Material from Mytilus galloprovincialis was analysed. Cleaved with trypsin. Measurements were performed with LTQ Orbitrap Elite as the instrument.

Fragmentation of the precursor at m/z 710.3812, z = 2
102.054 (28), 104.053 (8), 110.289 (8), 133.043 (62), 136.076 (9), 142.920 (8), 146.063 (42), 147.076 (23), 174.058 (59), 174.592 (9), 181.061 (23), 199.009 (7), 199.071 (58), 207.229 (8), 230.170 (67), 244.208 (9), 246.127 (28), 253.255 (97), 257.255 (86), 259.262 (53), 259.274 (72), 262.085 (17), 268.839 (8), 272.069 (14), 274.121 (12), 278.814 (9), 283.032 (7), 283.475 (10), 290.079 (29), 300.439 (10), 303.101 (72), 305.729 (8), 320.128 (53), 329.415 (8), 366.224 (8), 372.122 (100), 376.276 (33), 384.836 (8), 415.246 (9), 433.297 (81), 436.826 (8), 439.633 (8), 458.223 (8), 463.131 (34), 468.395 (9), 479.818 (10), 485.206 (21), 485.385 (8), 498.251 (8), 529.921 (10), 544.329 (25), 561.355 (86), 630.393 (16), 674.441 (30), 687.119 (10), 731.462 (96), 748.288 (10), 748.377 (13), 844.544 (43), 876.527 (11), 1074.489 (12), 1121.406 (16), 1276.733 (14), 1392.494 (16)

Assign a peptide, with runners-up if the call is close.
(ac)-MEC(cam)LIGIQGK(tmt)
Est. probability: 99%

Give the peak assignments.
102.054 [Imm-E] | 104.053 [Imm-M] | 133.043 [Imm-C(cam)] | 146.063 [a1] | 174.058 [b1] | 230.170 [cleaved tag] | 303.101 [b2] | 376.276 [y1] | 433.297 [y2] | 463.131 [b3] | 544.329 [y3-NH3] | 561.355 [y3] | 674.441 [y4] | 731.462 [y5] | 844.544 [y6]

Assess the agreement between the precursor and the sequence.
The computed m/z is 710.3805; the error is therefore +1.0 ppm.